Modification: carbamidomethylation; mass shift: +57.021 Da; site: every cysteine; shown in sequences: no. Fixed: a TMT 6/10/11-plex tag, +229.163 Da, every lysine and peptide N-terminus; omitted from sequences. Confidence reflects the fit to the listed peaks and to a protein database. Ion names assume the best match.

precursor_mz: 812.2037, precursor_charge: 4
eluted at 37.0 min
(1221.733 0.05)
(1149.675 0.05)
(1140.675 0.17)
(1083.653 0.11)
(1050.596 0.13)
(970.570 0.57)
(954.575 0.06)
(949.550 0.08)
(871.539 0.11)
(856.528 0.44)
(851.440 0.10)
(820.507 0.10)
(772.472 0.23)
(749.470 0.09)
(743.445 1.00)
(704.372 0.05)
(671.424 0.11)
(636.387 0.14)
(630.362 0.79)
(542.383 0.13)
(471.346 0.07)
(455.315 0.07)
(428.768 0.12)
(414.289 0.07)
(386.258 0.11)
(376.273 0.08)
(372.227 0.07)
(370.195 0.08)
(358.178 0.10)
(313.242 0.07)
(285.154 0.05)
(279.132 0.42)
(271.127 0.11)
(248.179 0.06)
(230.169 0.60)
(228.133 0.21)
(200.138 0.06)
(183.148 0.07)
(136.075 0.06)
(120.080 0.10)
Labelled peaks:
279.132 → y2+
636.387 → y3+
749.470 → y4+
820.507 → y5+
949.550 → y6+
1050.596 → y7+
414.289 → b2+
630.362 → b4+
743.445 → b5+
856.528 → b6+
970.570 → b7+
1083.653 → b8+
1140.675 → b9+
200.138 → int(IN-CO)
228.133 → int(IN)
285.154 → int(NIG)
358.178 → int(PLM(ox))
455.315 → int(KP)
471.346 → int(LK)
542.383 → int(ALK)
671.424 → int(EALK)
136.075 → immonium Y
230.169 → intact tag
Rank 1: AITDIINIGIGGSDLGPLM(ox)VTEALKPY
Confidence: 0.75
Runners-up: AITDIINIGIGGSDLGP(ox)LMVTEALKPY - 0.25
The doubt is over which residue is modified.
Neutral mass: 3244.786 Da

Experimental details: The peptides come from proteins digested with trypsin. The peptide ions were fragmented by HCD.